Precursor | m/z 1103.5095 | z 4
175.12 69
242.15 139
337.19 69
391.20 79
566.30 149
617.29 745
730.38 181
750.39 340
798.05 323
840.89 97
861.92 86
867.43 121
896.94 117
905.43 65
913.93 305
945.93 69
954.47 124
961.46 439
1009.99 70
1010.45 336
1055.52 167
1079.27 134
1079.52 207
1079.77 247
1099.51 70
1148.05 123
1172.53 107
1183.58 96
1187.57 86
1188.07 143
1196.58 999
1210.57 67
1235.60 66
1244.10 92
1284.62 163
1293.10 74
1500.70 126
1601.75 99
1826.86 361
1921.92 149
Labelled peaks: none
Peptide candidates: no confident match
Neutral mass: 4410.009 Da

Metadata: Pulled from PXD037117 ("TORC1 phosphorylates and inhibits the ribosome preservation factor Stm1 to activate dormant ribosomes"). Species listed for the study: Saccharomyces cerevisiae and Homo sapiens. Experimental condition: extract: phosphopeptides (Fe(III)-IMAC enrichment). Instrument | Orbitrap Fusion Lumos.